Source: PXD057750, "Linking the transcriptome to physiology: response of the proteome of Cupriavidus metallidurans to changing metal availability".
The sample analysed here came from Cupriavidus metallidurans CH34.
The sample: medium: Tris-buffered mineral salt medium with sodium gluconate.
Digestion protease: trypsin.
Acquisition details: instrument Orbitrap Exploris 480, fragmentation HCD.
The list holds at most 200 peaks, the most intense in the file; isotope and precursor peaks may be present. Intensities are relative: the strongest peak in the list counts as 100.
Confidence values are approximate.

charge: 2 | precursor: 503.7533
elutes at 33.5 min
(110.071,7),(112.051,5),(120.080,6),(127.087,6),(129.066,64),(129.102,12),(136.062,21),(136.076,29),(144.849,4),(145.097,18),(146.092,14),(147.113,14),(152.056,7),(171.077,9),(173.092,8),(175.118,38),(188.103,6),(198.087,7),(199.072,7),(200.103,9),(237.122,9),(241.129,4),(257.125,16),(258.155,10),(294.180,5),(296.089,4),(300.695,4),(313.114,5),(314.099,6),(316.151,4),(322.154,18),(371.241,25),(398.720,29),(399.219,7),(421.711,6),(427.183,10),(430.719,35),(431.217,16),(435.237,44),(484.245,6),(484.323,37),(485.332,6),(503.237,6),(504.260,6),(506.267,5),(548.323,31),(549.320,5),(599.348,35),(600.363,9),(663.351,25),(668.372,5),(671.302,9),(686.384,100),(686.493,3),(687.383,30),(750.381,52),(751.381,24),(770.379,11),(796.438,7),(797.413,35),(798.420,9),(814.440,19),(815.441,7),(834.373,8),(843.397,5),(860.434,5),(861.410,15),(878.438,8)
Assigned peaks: y(1) (175.118), y(2) (322.154), y(3) (435.237), y(4) (548.323), y(5) (663.351), y(6) (750.381), y(7) (878.438), b(2) (129.066), b(3) (257.125), y(2)-CH4SO (258.155), y(3)-CH4SO (371.241), y(4)-CH4SO (484.323), y(5)-CH4SO (599.348), y(6)-CH4SO (686.384), y(7)-CH4SO (814.440), y(7)-H2O (860.434), y(7)-NH3 (861.410), y(7)-H2O++ (430.719), SDL internal (316.151), y(7)-H2O++ M+1 (431.217), y(6)-CH4SO M+1 (687.383), y(6) M+1 (751.381), y(7)-CH4SO M+1 (815.441)
Possible peptides:
#1 GAQSDLLM(ox)R, 99%
Monoisotopic mass: 1005.4913 Da; Error: +0.7 ppm; Backbone bonds with an ion: 7 of 8; From protein: Hydrolase, alpha/beta fold family (Rmet_1157, Q1LP83); Organism: Cupriavidus metallidurans; Observed mass: 1005.492 Da; Residues the ladder does not order: G1-A2